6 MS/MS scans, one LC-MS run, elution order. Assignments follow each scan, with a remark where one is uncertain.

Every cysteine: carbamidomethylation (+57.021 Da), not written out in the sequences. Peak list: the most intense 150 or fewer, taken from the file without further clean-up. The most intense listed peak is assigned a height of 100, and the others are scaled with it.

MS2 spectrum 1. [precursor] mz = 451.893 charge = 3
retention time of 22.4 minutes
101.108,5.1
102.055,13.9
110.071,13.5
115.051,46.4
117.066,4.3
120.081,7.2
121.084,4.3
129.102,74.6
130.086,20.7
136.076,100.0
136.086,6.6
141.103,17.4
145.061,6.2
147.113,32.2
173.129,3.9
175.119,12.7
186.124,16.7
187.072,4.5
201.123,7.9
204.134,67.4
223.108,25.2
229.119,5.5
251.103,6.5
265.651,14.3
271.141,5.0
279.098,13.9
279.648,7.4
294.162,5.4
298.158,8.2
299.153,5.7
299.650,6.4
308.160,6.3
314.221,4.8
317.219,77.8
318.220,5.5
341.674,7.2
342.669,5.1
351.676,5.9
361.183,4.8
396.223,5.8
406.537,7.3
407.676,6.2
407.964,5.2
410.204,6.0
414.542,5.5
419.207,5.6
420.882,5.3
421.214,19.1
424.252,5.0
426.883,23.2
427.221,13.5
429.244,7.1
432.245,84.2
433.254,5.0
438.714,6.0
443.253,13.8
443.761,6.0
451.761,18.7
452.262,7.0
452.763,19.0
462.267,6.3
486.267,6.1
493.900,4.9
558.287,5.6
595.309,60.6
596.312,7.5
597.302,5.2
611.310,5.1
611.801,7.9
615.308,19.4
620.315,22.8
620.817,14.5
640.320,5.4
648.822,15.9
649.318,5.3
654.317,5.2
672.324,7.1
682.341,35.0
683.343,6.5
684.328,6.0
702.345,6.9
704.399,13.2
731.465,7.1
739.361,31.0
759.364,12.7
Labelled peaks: 147.113 (y1); 204.134 (y2); 317.219 (y3); 432.245 (y4); 595.309 (y5); 298.158 (y5++); 682.341 (y6); 341.674 (y6++); 739.361 (y7); 186.124 (b2++); 486.267 (b3); 615.308 (b4); 308.160 (b4++); 759.364 (b6); 129.102 (y1-H2O); 130.086 (y1-NH3); 361.183 (y7-H2O++); 597.302 (b4-H2O); 299.153 (b4-H2O++); 654.317 (b5-H2O); 101.108 (a1); 117.066 (int GS-CO); 145.061 (int GS); 187.072 (int EG); 201.123 (int DL-CO); 223.108 (int SY-CO); 229.119 (int DL); 251.103 (int SY); 279.098 (int YD); 102.055 (immonium E); 136.076 (immonium Y); 318.220 (y3 isotope); 596.312 (y5 isotope); 683.343 (y6 isotope)
Proposed peptides:
- KK(+114.04)DEGSYDLGK (favoured, 75%)
- K(+114.04)KDEGSYDLGK (outside chance, 25%)
Protein match: Syndecan-4 (Sdc4, O35988)

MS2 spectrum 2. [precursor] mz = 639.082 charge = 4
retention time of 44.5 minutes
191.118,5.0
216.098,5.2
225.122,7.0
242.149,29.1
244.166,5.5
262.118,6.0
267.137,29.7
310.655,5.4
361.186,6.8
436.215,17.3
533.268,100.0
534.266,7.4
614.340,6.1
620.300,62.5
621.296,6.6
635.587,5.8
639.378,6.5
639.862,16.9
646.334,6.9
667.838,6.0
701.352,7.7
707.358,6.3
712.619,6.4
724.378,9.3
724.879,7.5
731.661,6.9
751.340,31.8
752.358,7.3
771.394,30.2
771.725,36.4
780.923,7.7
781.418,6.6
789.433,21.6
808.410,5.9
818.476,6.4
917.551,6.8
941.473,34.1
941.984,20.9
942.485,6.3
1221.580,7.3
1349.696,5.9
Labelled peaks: 436.215 (y4); 533.268 (y5); 267.137 (y5++); 620.300 (y6); 310.655 (y6++); 751.340 (y7); 1221.580 (y10); 667.838 (y11++); 941.473 (y16++); 771.394 (y20+++); 242.149 (b2); 724.378 (b13++); 780.923 (b14++); 225.122 (b2-NH3); 216.098 (int QS); 724.879 (b13++ isotope); 771.725 (y20+++ isotope); 781.418 (b14++ isotope)
Proposed peptides:
- LQSSQKPLEAHLDLK(+114.04)MSPSSSR (probable, 90%)
Calculated monoisotopic mass: 2552.3017 Da; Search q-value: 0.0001; Protein match: Interferon activated gene 207 (Ifi207, E9Q3L4); Residues the ladder does not order: L1-Q2, S3-K6, P7-H11, S19-R22

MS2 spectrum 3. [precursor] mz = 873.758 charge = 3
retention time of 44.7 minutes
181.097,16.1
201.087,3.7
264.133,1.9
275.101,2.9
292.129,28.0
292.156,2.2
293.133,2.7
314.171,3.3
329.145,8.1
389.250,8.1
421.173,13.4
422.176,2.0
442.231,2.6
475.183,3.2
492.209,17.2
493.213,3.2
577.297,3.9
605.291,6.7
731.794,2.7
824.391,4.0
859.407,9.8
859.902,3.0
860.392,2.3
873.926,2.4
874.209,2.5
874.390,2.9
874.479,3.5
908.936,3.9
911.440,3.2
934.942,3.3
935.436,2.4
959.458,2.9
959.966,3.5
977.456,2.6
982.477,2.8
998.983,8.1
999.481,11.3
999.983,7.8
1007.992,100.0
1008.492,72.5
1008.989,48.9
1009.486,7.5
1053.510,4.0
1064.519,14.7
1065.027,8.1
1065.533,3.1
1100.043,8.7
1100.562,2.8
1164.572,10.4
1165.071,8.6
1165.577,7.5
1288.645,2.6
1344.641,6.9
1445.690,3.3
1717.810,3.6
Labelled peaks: 389.250 (y2); 911.440 (y7); 982.477 (y8); 1053.510 (y9); 1344.641 (y12); 1445.690 (y13); 1717.810 (y16); 859.407 (y16++); 908.936 (y17++); 959.458 (y18++); 1007.992 (y19++); 1064.519 (y20++); 1100.043 (y21++); 1164.572 (y22++); 292.129 (b2); 421.173 (b3); 492.209 (b4); 605.291 (b5); 998.983 (y19-H2O++); 999.481 (y19-NH3++); 275.101 (b2-NH3); 475.183 (b4-NH3); 264.133 (a2); 577.297 (a5); 201.087 (int EA); 314.171 (int EAL); 329.145 (int QEA); 442.231 (int QEAL); 293.133 (b2 isotope); 422.176 (b3 isotope); 493.213 (b4 isotope); 859.902 (y16++ isotope); 959.966 (y18++ isotope); 999.983 (y19-NH3++ isotope); 1008.492 (y19++ isotope); 1008.989 (y19++ 2nd isotope); 1009.486 (y19++ 3rd isotope); 1065.027 (y20++ isotope); 1065.533 (y20++ 2nd isotope); 1165.071 (y22++ isotope); 1165.577 (y22++ 2nd isotope)
Proposed peptides:
- YQEALPTVANSTGPHAASCFGAK(+114.04)K (secure, 99%)
Calculated monoisotopic mass: 2618.2547 Da; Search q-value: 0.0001; Residues the ladder does not order: Y1-Q2, A9-S11, G13-H15, S18-A22, K23-K24

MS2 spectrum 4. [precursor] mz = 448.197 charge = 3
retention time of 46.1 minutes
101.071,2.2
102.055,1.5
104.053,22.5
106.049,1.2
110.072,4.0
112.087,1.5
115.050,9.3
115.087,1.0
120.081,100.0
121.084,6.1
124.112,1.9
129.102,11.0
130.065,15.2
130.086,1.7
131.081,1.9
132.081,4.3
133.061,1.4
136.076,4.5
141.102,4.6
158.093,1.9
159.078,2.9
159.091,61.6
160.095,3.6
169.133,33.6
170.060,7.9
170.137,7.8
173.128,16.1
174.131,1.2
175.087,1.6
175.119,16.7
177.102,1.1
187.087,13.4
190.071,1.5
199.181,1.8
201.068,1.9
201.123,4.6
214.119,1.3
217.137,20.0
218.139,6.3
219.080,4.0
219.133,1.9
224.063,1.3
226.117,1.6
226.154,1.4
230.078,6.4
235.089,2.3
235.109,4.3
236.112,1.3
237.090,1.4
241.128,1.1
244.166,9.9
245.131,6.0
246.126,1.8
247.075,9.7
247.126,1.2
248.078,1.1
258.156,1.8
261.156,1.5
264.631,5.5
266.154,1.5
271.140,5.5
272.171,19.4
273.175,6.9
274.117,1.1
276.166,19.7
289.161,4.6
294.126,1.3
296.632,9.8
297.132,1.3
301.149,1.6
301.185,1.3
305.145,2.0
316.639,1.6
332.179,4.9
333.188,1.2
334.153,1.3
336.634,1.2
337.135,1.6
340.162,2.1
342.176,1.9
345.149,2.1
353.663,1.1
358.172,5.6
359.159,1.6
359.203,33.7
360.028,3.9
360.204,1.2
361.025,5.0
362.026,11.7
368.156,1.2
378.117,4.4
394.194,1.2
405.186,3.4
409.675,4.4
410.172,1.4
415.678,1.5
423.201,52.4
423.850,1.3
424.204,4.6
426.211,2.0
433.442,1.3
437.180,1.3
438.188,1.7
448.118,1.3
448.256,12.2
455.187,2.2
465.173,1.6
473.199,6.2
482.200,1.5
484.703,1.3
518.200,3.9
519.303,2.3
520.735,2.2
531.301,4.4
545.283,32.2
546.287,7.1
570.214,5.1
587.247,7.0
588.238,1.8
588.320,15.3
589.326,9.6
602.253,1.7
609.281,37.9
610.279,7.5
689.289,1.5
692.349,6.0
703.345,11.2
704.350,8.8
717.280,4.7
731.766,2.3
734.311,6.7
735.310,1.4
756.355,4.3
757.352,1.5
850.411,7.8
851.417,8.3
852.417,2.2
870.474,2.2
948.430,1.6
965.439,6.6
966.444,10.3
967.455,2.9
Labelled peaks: 175.119 (y1); 276.166 (y2); 423.201 (y3); 609.281 (y4); 305.145 (y4++); 756.355 (y5); 358.172 (b2); 473.199 (b3); 587.247 (b4); 294.126 (b4++); 734.311 (b5); 158.093 (y1-NH3); 258.156 (y2-H2O); 359.203 (y3-CH4SO); 545.283 (y4-CH4SO); 296.632 (y4-NH3++); 692.349 (y5-CH4SO); 484.703 (y7-NH3++); 340.162 (b2-H2O); 455.187 (b3-H2O); 570.214 (b4-NH3); 717.280 (b5-NH3); 230.078 (int DN); 334.153 (int FW); 104.053 (immonium M); 112.087 (immonium R-NH3); 120.081 (immonium F); 159.091 (immonium W); 121.084 (immonium F isotope); 160.095 (immonium W isotope); 297.132 (y4-NH3++ isotope); 360.204 (y3-CH4SO isotope); 424.204 (y3 isotope); 546.287 (y4-CH4SO isotope); 610.279 (y4 isotope); 735.310 (b5 isotope); 757.352 (y5 isotope)
Proposed peptides:
- DK(+114.04)DNFWM(+15.99)TR (secure, 99%)
Calculated monoisotopic mass: 1341.5772 Da; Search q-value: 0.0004; Protein match: Actin-related protein 2 (Actr2, P61161); Residues the ladder does not order: D1-K2

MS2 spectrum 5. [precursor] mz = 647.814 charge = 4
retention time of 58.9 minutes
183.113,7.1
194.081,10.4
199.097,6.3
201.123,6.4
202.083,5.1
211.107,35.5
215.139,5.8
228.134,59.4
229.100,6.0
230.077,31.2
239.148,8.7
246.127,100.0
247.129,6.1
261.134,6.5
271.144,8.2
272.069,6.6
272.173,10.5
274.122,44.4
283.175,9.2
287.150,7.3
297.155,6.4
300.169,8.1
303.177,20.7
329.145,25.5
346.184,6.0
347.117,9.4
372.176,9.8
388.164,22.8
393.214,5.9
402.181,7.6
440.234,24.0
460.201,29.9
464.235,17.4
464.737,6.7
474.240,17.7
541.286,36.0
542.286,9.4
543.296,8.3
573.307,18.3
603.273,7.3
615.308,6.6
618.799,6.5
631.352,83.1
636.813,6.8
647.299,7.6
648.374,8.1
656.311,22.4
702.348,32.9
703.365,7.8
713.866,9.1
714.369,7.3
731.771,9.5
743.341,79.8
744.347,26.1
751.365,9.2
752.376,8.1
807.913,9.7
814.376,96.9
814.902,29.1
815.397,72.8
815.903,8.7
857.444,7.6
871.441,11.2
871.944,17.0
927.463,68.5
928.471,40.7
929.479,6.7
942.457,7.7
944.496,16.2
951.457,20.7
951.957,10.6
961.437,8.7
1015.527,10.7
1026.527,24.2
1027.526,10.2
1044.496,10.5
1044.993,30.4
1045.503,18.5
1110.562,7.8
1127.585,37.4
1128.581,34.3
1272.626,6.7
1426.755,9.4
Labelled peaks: 303.177 (y2); 440.234 (y3); 541.286 (y4); 271.144 (y4++); 656.311 (y5); 743.341 (y6); 372.176 (y6++); 814.376 (y7); 927.463 (y8); 464.235 (y8++); 1026.527 (y9); 1127.585 (y10); 1426.755 (y12); 713.866 (y12++); 814.902 (y14++); 871.441 (y15++); 951.457 (y16++); 1044.496 (y17++); 228.134 (b2); 388.164 (b3); 1110.562 (y10-NH3); 942.457 (y16-H2O++); 211.107 (b2-NH3); 183.113 (int LS-H2O); 201.123 (int LS); 246.127 (int CL-CO); 272.173 (int LW-CO); 274.122 (int CL); 300.169 (int LW); 347.117 (int WC); 402.181 (int QCL); 460.201 (int CLW); 247.129 (int CL-CO isotope); 464.737 (y8++ isotope); 542.286 (y4 isotope); 714.369 (y12++ isotope); 744.347 (y6 isotope); 871.944 (y15++ isotope); 928.471 (y8 isotope); 929.479 (y8 2nd isotope); 951.957 (y16++ isotope); 1027.526 (y9 isotope); 1128.581 (y10 isotope)
Proposed peptides:
- VQCLWCLSDGK(+114.04)TVLASDTHQR (secure, 99%)
Calculated monoisotopic mass: 2587.2271 Da; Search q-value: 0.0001; Protein match: WD repeat-containing protein 26 (Wdr26, Q8C6G8); Residues the ladder does not order: V1-Q2, S8-D9, G10-K11, Q20-R21

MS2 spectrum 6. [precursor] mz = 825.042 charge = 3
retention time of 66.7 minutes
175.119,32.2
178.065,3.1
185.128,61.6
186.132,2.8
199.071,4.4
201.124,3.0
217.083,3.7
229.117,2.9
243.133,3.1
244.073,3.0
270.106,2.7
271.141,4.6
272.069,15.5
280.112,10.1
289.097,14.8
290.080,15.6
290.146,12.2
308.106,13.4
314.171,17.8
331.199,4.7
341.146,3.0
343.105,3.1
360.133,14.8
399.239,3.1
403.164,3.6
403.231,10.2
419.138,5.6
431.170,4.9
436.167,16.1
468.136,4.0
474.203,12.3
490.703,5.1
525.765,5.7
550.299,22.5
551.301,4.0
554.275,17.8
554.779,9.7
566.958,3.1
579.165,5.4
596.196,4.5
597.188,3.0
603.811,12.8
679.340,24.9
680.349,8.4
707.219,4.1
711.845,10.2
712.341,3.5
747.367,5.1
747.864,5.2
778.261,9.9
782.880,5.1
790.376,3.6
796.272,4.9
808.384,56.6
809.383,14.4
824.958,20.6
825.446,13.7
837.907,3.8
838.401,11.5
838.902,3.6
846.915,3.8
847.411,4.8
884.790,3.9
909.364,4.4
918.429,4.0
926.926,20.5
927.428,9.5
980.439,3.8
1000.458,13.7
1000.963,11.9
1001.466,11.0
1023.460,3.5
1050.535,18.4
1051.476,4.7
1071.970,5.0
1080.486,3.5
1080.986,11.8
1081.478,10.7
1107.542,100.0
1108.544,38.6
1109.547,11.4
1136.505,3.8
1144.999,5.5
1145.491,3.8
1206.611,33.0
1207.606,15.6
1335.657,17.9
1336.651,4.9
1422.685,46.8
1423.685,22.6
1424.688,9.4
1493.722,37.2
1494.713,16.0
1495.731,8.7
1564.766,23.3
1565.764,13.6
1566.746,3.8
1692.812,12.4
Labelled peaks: 175.119 (y1); 290.146 (y2); 403.231 (y3); 550.299 (y4); 679.340 (y5); 808.384 (y6); 525.765 (y7++); 1107.542 (y8); 554.275 (y8++); 1206.611 (y9); 603.811 (y9++); 1335.657 (y10); 1422.685 (y11); 711.845 (y11++); 1493.722 (y12); 747.367 (y12++); 1564.766 (y13); 782.880 (y13++); 1692.812 (y14); 846.915 (y14++); 926.926 (y15++); 1000.458 (y16++); 1080.486 (y17++); 1144.999 (y18++); 185.128 (b2); 314.171 (b3); 474.203 (b4); 909.364 (b7); 790.376 (y6-H2O); 837.907 (y14-H2O++); 838.401 (y14-NH3++); 1071.970 (y17-NH3++); 199.071 (int SE-H2O); 201.124 (int EV-CO); 217.083 (int SE); 229.117 (int EV); 243.133 (int LE); 271.141 (int QAA); 272.069 (int EC-H2O); 280.112 (int CF-CO); 289.097 (int CQ); 290.080 (int EC); 308.106 (int CF); 360.133 (int CQA); 403.164 (int LEC); 431.170 (int CQAA); 436.167 (int FCQ); 468.136 (int CFC); 596.196 (int CFCQ); 186.132 (b2 isotope); 551.301 (y4 isotope); 554.779 (y8++ isotope); 680.349 (y5 isotope); 712.341 (y11++ isotope); 747.864 (y12++ isotope); 809.383 (y6 isotope); 838.902 (y14-NH3++ isotope); 847.411 (y14++ isotope); 927.428 (y15++ isotope); 1000.963 (y16++ isotope); 1001.466 (y16++ 2nd isotope); 1108.544 (y8 isotope); 1109.547 (y8 2nd isotope); 1145.491 (y18++ isotope); 1207.606 (y9 isotope); 1336.651 (y10 isotope); 1423.685 (y11 isotope); 1424.688 (y11 2nd isotope); 1565.764 (y13 isotope)
Proposed peptides:
- ALECFCQAASEVGK(+114.04)EEFLDR (secure, 99%)
Calculated monoisotopic mass: 2472.1050 Da; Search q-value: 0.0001; Protein match: Nuclear pore complex protein Nup160 (Nup160, Q9Z0W3); Residues the ladder does not order: A1-L2

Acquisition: Organism of origin: Mus musculus. Urea lysis, DTT reduction, iodoacetamide alkylation, trypsin digestion, C18 desalting, K-ε-GG antibody enrichment (PTMScan); nanoLC on 30 cm C18 column, Q Exactive Plus data-dependent top 10, positive mode. Sample details: material: macrophages; treatment: interleukin-4; extract: K-ε-GG ubiquitin remnant peptide enrichment. The enzyme used for digestion was trypsin. Ion dissociation was performed by HCD.